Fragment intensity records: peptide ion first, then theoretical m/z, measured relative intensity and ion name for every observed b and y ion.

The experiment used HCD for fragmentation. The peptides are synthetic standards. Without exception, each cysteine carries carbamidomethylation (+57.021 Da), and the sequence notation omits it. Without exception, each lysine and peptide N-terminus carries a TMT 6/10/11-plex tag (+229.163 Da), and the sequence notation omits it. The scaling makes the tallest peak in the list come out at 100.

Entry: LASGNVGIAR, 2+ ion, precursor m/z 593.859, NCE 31
mz 175.119; intensity 100; id y1
mz 246.156; intensity 12; id y2
mz 343.254; intensity 36; id b1
mz 414.291; intensity 13; id b2
mz 416.262; intensity 4; id y4
mz 501.323; intensity 8; id b3
mz 558.345; intensity 6; id b4
mz 629.373; intensity 6; id y6
mz 672.388; intensity 15; id b5
mz 686.394; intensity 13; id y7
mz 771.456; intensity 13; id b6
mz 773.426; intensity 17; id y8
mz 828.478; intensity 25; id b7
mz 844.464; intensity 33; id y9
mz 941.562; intensity 12; id b8
mz 1012.599; intensity 14; id b9

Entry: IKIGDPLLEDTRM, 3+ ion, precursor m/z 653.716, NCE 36
mz 343.254; intensity 5; id b1
mz 350.760; intensity 6; id b2^2
mz 407.207; intensity 44; id y3
mz 407.302; intensity 3; id b3^2
mz 435.812; intensity 3; id b4^2
mz 493.326; intensity 100; id b5^2
mz 522.234; intensity 2; id y4
mz 541.852; intensity 3; id b6^2
mz 598.394; intensity 12; id b7^2
mz 651.277; intensity 2; id y5
mz 654.936; intensity 5; id b8^2
mz 719.458; intensity 4; id b9^2
mz 764.361; intensity 2; id y6
mz 776.971; intensity 25; id b10^2
mz 808.948; intensity 2; id y12^2
mz 877.445; intensity 1; id y7
mz 974.498; intensity 23; id y8
mz 985.645; intensity 2; id b5

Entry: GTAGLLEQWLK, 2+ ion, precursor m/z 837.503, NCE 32
mz 287.192; intensity 16; id b1
mz 376.276; intensity 100; id y1
mz 388.239; intensity 23; id b2
mz 459.276; intensity 27; id b3
mz 489.360; intensity 51; id y2
mz 516.298; intensity 26; id b4
mz 629.382; intensity 54; id b5
mz 675.439; intensity 45; id y3
mz 742.466; intensity 52; id b6
mz 803.498; intensity 46; id y4
mz 871.509; intensity 60; id b7
mz 932.540; intensity 41; id y5
mz 999.567; intensity 60; id b8
mz 1045.624; intensity 37; id y6
mz 1185.646; intensity 41; id b9
mz 1215.730; intensity 26; id y8
mz 1286.767; intensity 18; id y9
mz 1298.731; intensity 38; id b10
mz 1387.815; intensity 11; id y10

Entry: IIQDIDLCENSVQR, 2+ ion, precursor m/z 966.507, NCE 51
mz 175.119; intensity 55; id y1
mz 303.178; intensity 10; id y2
mz 343.254; intensity 100; id b1
mz 402.246; intensity 5; id y3
mz 456.338; intensity 33; id b2
mz 489.278; intensity 6; id y4
mz 584.397; intensity 15; id b3
mz 603.321; intensity 8; id y5
mz 699.424; intensity 52; id b4
mz 732.363; intensity 2; id y6
mz 812.508; intensity 3; id b5
mz 892.394; intensity 1; id y7
mz 927.535; intensity 23; id b6
mz 1005.478; intensity 4; id y8
mz 1040.619; intensity 1; id b7

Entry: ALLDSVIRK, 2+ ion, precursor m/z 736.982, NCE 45
mz 301.207; intensity 100; id b1
mz 376.276; intensity 70; id y1
mz 414.291; intensity 58; id b2
mz 416.284; intensity 16; id y5^2
mz 527.375; intensity 20; id b3
mz 532.377; intensity 9; id y2
mz 549.348; intensity 2; id b8^2
mz 642.402; intensity 72; id b4
mz 645.461; intensity 6; id y3
mz 729.434; intensity 45; id b5
mz 744.529; intensity 4; id y4
mz 828.503; intensity 23; id b6
mz 831.561; intensity 65; id y5
mz 941.587; intensity 12; id b7
mz 946.588; intensity 11; id y6
mz 1059.672; intensity 10; id y7
mz 1097.688; intensity 3; id b8
mz 1172.756; intensity 10; id y8

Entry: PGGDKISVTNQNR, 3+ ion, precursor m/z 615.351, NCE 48
mz 175.119; intensity 100; id y1
mz 289.162; intensity 11; id y2
mz 384.244; intensity 9; id b2
mz 417.220; intensity 8; id y3
mz 441.266; intensity 8; id b3
mz 457.279; intensity 31; id b5^2
mz 513.821; intensity 10; id b6^2
mz 531.263; intensity 8; id y4
mz 556.293; intensity 38; id b4
mz 557.337; intensity 16; id b7^2
mz 606.871; intensity 3; id b8^2
mz 632.311; intensity 9; id y5
mz 644.880; intensity 7; id y9^2
mz 714.417; intensity 4; id b10^2
mz 731.379; intensity 7; id y6
mz 759.415; intensity 4; id y12^2
mz 818.411; intensity 11; id y7
mz 931.496; intensity 4; id y8

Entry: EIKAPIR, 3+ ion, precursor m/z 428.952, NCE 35
mz 175.119; intensity 74; id y1
mz 359.213; intensity 19; id b1
mz 385.256; intensity 9; id y3
mz 407.279; intensity 6; id y5^2
mz 415.281; intensity 46; id b3^2
mz 450.800; intensity 100; id b4^2
mz 456.293; intensity 8; id y4
mz 463.821; intensity 17; id y6^2
mz 472.297; intensity 7; id b2
mz 499.326; intensity 12; id b5^2
mz 555.868; intensity 29; id b6^2
mz 813.551; intensity 2; id y5

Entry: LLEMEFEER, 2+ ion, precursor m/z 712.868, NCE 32
mz 175.119; intensity 75; id y1
mz 304.162; intensity 100; id y2
mz 343.254; intensity 54; id b1
mz 355.161; intensity 2; id y5^2
mz 433.204; intensity 4; id y3
mz 456.338; intensity 26; id b2
mz 580.273; intensity 36; id y4
mz 585.381; intensity 45; id b3
mz 709.315; intensity 7; id y5
mz 716.421; intensity 25; id b4
mz 840.356; intensity 28; id y6
mz 845.464; intensity 73; id b5
mz 969.398; intensity 22; id y7
mz 992.532; intensity 28; id b6
mz 1082.482; intensity 46; id y8
mz 1121.575; intensity 52; id b7
mz 1250.618; intensity 23; id b8

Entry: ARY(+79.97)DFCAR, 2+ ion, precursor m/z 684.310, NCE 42
mz 175.119; intensity 100; id y1
mz 246.156; intensity 22; id y2
mz 301.207; intensity 11; id b1
mz 406.187; intensity 11; id y3
mz 408.186; intensity 37; id b4^2
mz 457.308; intensity 6; id b2
mz 481.720; intensity 4; id b5^2
mz 553.255; intensity 68; id y4
mz 561.736; intensity 9; id b6^2
mz 597.254; intensity 9; id b7^2
mz 668.282; intensity 6; id y5
mz 700.338; intensity 2; id b3
mz 815.365; intensity 22; id b4
mz 911.312; intensity 7; id y6
mz 962.433; intensity 4; id b5
mz 1122.464; intensity 3; id b6
mz 1193.501; intensity 5; id b7

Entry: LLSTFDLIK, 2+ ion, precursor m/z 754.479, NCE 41
mz 343.254; intensity 100; id b1
mz 376.276; intensity 82; id y1
mz 456.338; intensity 49; id b2
mz 489.360; intensity 31; id y2
mz 543.370; intensity 30; id b3
mz 602.444; intensity 51; id y3
mz 644.418; intensity 18; id b4
mz 717.471; intensity 16; id y4
mz 791.486; intensity 7; id b5
mz 864.539; intensity 11; id y5
mz 906.513; intensity 78; id b6
mz 965.587; intensity 8; id y6
mz 1019.597; intensity 21; id b7
mz 1052.619; intensity 14; id y7
mz 1132.682; intensity 8; id b8
mz 1165.703; intensity 10; id y8

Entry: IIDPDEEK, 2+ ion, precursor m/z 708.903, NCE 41
mz 343.254; intensity 72; id b1
mz 376.276; intensity 37; id y1
mz 456.338; intensity 24; id b2
mz 505.318; intensity 19; id y2
mz 571.365; intensity 100; id b3
mz 634.361; intensity 36; id y3
mz 749.388; intensity 8; id y4
mz 783.445; intensity 13; id b5
mz 846.441; intensity 91; id y5
mz 912.488; intensity 4; id b6
mz 961.468; intensity 10; id y6
mz 1041.530; intensity 2; id b7
mz 1074.552; intensity 7; id y7

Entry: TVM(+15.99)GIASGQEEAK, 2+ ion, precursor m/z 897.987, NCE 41
mz 331.218; intensity 100; id b1
mz 376.276; intensity 62; id y1
mz 430.286; intensity 58; id b2
mz 447.313; intensity 60; id y2
mz 576.355; intensity 30; id y3
mz 577.322; intensity 8; id b3
mz 634.343; intensity 9; id b4
mz 705.398; intensity 19; id y4
mz 747.427; intensity 5; id b5
mz 818.464; intensity 3; id b6
mz 833.457; intensity 6; id y5
mz 890.478; intensity 29; id y6
mz 977.510; intensity 20; id y7
mz 1048.547; intensity 22; id y8
mz 1161.631; intensity 4; id y9
mz 1218.653; intensity 10; id y10
mz 1219.619; intensity 6; id b10